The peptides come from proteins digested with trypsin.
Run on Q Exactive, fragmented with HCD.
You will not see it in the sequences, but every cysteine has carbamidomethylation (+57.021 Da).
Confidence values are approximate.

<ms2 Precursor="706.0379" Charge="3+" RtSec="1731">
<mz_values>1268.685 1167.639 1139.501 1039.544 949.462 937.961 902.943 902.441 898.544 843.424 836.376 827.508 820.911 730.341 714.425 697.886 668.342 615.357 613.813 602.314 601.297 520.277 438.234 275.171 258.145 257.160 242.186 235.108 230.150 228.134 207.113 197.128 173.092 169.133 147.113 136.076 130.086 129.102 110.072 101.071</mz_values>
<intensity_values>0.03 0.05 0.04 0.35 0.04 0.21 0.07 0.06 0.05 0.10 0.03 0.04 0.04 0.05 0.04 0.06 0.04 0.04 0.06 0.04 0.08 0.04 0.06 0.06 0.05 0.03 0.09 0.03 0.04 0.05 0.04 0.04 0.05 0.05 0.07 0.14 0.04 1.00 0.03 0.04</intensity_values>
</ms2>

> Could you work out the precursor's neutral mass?
2115.092 Da, calculated as (m/z − 1.00728) × 3.

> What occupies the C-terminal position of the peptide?
K, that is, lysine.

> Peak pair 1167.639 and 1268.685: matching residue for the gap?
The separation is 101.046, consistent with threonine (T) at residue mass 101.048.

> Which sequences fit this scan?
LKAYEDQTKPVLEYYQK (secure)

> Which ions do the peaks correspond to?
147.11 [y1 +K] | 275.17 [y2 +Q] | 438.23 [y3 +Y] | 601.30 [y4 +Y] | 730.34 [y5 +E] | 843.42 [y6 +L] | 1039.54 [y8 +PV] | 520.28 [y8++] | 1167.64 [y9 +K] | 1268.69 [y10 +T] | 820.91 [y13++ +EDQ] | 902.44 [y14++ +Y] | 937.96 [y15++ +A] | 668.34 [y16+++ +K] | 242.19 [b2 +LK] | 949.46 [b8] | 129.10 [y1-H2O] | 130.09 [y1-NH3] | 257.16 [y2-H2O] | 258.15 [y2-NH3] | 169.13 [int PV-CO] | 197.13 [int PV] | 207.11 [int AY-CO] | 230.15 [int TK] | 235.11 [int AY] | 602.31 [int PVLEY] | 101.07 [imm Q] | 136.08 [imm Y] | 902.94 [y14++ 13C]